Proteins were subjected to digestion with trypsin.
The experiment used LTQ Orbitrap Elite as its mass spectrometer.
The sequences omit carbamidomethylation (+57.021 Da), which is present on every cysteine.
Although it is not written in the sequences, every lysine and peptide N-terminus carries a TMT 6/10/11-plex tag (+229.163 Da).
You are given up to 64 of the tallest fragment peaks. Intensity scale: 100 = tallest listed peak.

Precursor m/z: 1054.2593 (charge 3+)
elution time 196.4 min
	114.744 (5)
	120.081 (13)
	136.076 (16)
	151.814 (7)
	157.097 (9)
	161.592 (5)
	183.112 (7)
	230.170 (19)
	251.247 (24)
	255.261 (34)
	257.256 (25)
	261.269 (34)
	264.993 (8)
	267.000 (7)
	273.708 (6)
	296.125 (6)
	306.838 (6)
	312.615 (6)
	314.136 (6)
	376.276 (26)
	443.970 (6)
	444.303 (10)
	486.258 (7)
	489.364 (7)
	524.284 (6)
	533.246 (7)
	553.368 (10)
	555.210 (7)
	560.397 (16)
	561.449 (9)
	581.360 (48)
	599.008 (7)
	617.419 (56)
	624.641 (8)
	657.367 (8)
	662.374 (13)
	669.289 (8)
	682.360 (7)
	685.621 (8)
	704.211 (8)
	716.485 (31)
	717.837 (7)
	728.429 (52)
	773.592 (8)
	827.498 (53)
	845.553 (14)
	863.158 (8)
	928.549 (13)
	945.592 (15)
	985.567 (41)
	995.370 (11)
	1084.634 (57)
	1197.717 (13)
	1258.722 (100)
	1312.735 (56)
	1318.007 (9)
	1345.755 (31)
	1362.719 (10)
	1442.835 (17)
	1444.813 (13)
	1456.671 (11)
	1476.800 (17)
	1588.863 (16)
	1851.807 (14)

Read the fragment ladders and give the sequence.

At charge 3+, a precursor m/z of 1054.2593 gives a neutral mass of 3159.756 Da.

y ions, from the C-terminus, starting at water plus a proton (19.018):
y1 376.276: +357.258 = K(+229.16)
y2 489.364: +113.088 = L/I
y3 560.397: +71.033 = A
y4 617.419: +57.022 = G
y5 716.485: +99.066 = V
y7 945.592: +229.107 = maybe Q + T; order not shown
y 1258.722: +313.130 = a gap of unknown composition
y 1345.755: +87.033 = S
y 1444.813: +99.058 = V
Spacing between the final y ion and MH+: 1715.95 = a gap of unknown composition

b ions: N-terminus first, starting mass one proton (1.007):
b2 444.303: +443.296 = maybe L/I + T, after taking off the terminal +229.16; order not shown
b3 581.360: +137.057 = H
b4 728.429: +147.069 = F
b5 827.498: +99.069 = V
b6 928.549: +101.051 = T
b7 985.567: +57.018 = G
b8 1084.634: +99.067 = V
b9 1197.717: +113.083 = L/I
b10 1312.735: +115.018 = D

From b 1312.735, y 1444.813 and the neutral mass: 404.22 = a gap of unknown composition

The steps fix [gap 443.296]HFVTGVLD[gap 404.22]VS[gap 313.130][gap 229.107]VGALK, where a mass stands for residues that they leave open. L stands for leucine or isoleucine, which have the same mass.

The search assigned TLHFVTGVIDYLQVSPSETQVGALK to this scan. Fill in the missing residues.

[TMT6plex]-TL weighs 443.295, for the gap of 443.296.
YLQ weighs 404.206, for the gap of 404.22.
PSE weighs 313.127, for the gap of 313.130.
TQ weighs 229.106, for the gap of 229.107.
Total: 3159.759 Da calculated, 3159.756 Da from the precursor.

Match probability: 99%
Marked peaks:
- F immonium, 120.081
- Y immonium, 136.076
- internal GV, 157.097
- cleaved tag, 230.170
- internal PSE-H2O, 296.125
- internal PSE, 314.136
- y1, 376.276
- b2, 444.303
- y2, 489.364
- a3, 553.368
- y3, 560.397
- b3, 581.360
- y4, 617.419
- y5, 716.485
- b4, 728.429
- b5, 827.498
- b6, 928.549
- y7, 945.592
- b7, 985.567
- b8, 1084.634
- b9, 1197.717
- y10, 1258.722
- b10, 1312.735
- y11, 1345.755
- y12, 1444.813